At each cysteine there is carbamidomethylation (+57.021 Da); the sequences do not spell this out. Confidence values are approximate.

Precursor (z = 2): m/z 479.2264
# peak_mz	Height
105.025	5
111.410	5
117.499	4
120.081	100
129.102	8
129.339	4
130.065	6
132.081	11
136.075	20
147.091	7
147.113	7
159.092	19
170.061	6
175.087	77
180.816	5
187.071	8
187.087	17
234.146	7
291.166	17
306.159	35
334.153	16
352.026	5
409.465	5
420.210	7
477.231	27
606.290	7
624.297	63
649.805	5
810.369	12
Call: FWFGEGSK
Certainty: high, 99%
PTMs: none
Theoretical neutral mass: 956.4392 Da
Mass error: -1.0 ppm
Share of listed intensity explained: 65%
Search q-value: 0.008
Measured neutral mass: 956.438 Da
Residues the ladder does not order: none
Identified fragments: 120.08 (imm. F), 129.10 (y1-H2O), 147.11 (y1), 159.09 (imm. W), 187.07 (GE internal), 234.15 (y2), 291.17 (y3), 306.16 (a2), 334.15 (b2), 420.21 (y4), 477.23 (y5), 606.29 (y6-H2O), 624.30 (y6), 810.37 (y7)

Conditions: The study's record names Physcomitrium patens and Arabidopsis thaliana. Cleavage enzyme: trypsin. Mass spectrometer used: Q Exactive.